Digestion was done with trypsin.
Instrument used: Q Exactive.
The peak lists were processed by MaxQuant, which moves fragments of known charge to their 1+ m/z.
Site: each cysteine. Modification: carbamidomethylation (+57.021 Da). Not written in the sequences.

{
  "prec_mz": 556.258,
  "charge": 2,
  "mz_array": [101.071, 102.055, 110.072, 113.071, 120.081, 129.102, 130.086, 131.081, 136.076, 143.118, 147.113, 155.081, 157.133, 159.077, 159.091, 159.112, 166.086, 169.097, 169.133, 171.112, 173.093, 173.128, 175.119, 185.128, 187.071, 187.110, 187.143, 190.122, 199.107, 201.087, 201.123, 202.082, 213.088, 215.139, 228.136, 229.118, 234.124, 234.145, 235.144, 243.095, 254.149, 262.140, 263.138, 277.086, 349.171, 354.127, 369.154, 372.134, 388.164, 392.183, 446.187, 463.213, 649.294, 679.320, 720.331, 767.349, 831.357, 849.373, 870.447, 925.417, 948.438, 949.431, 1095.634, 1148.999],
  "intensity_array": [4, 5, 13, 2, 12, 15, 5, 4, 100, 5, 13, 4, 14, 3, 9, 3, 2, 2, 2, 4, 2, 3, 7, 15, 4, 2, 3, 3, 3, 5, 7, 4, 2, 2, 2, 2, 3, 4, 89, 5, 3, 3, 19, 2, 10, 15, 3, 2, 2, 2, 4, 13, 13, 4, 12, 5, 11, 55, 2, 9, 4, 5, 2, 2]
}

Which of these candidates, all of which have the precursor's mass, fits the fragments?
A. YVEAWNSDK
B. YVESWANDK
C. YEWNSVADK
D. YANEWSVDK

Answer: A (YVEAWNSDK).

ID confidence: near certain
Peaks accounted for: 102.055 = E immonium, 129.102 = y1-H2O, 130.086 = y1-NH3, 136.076 = Y immonium, 147.113 = y1, 159.091 = W immonium, 173.093 = int. EA-CO, 201.087 = int. EA, 201.123 = int. VE-CO, 202.082 = int. NS, 229.118 = int. VE, 235.144 = a2, 262.140 = y2, 263.138 = b2, 349.171 = y3, 392.183 = b3, 446.187 = y4-NH3, 463.213 = b4, 649.294 = b5, 720.331 = y6, 831.357 = y7-H2O, 849.373 = y7, 948.438 = y8